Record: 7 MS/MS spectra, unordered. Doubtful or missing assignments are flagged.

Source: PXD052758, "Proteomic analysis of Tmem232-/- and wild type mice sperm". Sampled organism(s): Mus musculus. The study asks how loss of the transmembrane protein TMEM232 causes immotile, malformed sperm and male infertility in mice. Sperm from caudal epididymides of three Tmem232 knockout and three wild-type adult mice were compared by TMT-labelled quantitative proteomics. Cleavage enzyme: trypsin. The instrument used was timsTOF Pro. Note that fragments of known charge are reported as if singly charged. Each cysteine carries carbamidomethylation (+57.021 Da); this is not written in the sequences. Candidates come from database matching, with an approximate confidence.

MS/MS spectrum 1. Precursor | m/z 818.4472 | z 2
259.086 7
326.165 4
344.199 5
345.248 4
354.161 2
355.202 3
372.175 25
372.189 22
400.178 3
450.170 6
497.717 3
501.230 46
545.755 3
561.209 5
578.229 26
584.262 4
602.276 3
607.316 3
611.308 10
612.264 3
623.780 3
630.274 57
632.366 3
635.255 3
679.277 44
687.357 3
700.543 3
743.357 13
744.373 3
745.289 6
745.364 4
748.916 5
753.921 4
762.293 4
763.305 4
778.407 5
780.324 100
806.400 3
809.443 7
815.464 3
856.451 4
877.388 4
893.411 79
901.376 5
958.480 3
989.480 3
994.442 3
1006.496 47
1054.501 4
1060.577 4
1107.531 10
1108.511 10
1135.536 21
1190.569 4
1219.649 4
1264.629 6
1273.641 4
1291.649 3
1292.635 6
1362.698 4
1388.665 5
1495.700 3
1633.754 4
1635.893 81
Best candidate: not identified

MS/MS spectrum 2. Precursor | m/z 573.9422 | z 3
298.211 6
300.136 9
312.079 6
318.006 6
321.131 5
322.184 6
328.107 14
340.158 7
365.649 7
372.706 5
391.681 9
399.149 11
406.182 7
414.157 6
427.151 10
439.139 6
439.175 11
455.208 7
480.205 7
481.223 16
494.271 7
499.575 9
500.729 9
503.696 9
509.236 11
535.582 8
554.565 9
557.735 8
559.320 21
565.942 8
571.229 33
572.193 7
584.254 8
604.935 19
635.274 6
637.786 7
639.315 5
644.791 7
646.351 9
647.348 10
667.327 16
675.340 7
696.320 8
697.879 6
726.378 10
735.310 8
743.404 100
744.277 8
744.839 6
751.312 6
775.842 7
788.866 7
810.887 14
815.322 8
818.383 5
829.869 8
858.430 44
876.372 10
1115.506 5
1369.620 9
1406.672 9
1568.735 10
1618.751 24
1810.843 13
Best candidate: T(-18.01)ATDEAYKDPSNLQGK
Confidence: unlikely, 15%
Other possibilities: TAT(-18.01)DEAYKDPSNLQGK [unlikely, 15%]; TATD(-18.01)EAYKDPSNLQGK [unlikely, 10%]
Fragment ions (top candidate): {"y7": 743.404, "y8": 858.430, "y5": 559.320, "y7-NH3": 726.378, "y6": 646.351, "b9-H2O++": 480.205, "y12++": 675.340}

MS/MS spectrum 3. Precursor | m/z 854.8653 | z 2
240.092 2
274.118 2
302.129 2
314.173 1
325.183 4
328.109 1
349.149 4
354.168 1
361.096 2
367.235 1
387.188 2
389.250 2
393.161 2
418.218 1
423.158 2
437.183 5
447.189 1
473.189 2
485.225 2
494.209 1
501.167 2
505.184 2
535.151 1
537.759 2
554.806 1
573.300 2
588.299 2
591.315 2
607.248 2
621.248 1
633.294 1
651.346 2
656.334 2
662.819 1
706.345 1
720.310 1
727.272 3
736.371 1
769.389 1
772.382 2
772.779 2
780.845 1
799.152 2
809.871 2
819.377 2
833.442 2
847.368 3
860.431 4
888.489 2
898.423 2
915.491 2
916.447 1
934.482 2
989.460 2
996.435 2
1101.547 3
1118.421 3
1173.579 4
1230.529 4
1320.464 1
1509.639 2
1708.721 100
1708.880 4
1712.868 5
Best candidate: FAMEPEEFDSDTLR + a sodium ion in place of a proton (+21.982 Da) (site open)
Confidence: unlikely, 35%
Other possibilities: none in contention
Fragment ions: {"p": 1708.721, "y10": 1230.529, "b6": 727.272, "b9": 1118.421, "y5-H2O": 573.300, "y5": 591.315, "y3": 389.250, "y10-NH3++": 607.248, "y6": 706.345, "b11": 1320.464}

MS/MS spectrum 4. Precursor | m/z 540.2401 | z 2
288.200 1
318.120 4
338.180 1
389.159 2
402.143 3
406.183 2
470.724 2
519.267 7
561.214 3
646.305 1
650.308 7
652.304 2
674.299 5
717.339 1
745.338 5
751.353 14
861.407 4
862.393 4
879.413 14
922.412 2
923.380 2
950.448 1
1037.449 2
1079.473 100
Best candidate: no peptide assigned

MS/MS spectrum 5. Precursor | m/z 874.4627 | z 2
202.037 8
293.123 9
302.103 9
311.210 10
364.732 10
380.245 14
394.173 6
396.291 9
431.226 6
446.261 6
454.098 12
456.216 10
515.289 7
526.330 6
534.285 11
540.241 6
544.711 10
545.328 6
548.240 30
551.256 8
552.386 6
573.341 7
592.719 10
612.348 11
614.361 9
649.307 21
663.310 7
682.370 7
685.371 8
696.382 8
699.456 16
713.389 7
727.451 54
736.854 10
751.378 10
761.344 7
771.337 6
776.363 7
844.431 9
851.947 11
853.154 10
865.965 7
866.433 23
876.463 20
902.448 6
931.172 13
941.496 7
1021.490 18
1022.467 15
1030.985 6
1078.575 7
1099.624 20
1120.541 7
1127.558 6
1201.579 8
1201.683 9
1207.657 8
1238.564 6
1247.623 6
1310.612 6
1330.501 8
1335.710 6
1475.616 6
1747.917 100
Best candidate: not identified

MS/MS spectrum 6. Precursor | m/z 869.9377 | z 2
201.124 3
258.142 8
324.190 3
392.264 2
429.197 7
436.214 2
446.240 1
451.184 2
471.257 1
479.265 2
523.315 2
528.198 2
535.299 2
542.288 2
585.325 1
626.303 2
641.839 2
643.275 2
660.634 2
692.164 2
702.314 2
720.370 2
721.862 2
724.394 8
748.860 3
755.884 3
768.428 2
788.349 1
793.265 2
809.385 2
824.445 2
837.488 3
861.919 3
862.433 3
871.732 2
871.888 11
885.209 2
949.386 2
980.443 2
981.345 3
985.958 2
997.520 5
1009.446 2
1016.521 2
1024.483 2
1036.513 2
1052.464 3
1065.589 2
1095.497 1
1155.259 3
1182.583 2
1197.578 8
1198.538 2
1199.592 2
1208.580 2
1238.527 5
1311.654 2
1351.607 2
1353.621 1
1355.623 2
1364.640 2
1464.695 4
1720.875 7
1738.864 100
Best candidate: unidentified

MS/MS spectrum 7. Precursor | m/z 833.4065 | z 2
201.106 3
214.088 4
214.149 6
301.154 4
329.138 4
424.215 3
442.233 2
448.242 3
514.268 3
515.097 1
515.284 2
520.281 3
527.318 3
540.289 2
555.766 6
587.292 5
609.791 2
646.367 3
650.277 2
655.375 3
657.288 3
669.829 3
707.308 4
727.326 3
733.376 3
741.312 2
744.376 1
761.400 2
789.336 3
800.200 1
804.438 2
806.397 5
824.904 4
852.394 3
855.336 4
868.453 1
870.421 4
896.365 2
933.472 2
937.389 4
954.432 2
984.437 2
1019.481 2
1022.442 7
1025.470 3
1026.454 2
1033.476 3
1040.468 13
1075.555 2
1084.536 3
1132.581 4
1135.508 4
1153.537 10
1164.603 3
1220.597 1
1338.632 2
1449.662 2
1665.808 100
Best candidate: EAQLALGNAAADATEAK with a sodium ion in place of a proton (+21.982 Da); the site is not settled
Confidence: possible, 40%
Other possibilities: none in contention
Fragment ions: {"p": 1665.808, "y11": 1040.468, "a3": 301.154, "p-NH3++": 824.904, "y4": 448.242, "y15++": 733.376, "y7": 727.326, "b4": 442.233, "b9": 868.453}